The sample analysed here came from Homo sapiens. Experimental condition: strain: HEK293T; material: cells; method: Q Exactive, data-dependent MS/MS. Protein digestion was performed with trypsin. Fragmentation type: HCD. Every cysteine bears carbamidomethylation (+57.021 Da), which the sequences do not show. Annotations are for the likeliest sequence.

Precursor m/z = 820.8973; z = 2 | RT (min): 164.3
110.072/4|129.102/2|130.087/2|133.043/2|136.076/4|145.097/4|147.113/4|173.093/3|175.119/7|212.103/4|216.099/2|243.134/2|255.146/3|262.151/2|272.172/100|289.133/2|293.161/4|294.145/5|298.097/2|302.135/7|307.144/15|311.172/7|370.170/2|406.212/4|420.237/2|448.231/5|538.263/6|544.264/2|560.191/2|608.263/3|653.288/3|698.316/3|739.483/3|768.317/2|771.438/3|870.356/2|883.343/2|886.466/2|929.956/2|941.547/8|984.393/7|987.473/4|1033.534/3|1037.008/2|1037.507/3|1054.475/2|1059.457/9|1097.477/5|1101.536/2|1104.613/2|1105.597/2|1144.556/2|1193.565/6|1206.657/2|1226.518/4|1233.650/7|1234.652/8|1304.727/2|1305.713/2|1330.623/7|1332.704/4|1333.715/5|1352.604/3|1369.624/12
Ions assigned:
| m/z | ion |
|---|---|
| 175.119 | y1+ |
| 272.172 | y2+ |
| 771.438 | y7+ |
| 886.466 | y8+ |
| 1033.534 | y9+ |
| 1193.565 | y10+ |
| 1330.623 | y11+ |
| 212.103 | b2+ |
| 311.172 | b3+ |
| 448.231 | b4+ |
| 608.263 | b5+ |
| 870.356 | b7+ |
| 1054.475 | b9+ |
| 1369.624 | b12+ |
| 255.146 | y2-NH3+ |
| 370.170 | y3-NH3+ |
| 293.161 | b3-H2O+ |
| 294.145 | b3-NH3+ |
| 1352.604 | b12-NH3+ |
| 420.237 | a4+ |
| 298.097 | HC internal |
| 560.191 | HCFD internal |
| 110.072 | immonium H |
| 133.043 | immonium C(cam) |
Putative peptide: NPVHCFDLASLDPR (confidence 99%)
Mods: only the fixed ones
Molecular formula: C71H109N21O22S
Organism: Homo sapiens
Order not shown by the fragments: N1-P2, L8-A9, S10-D12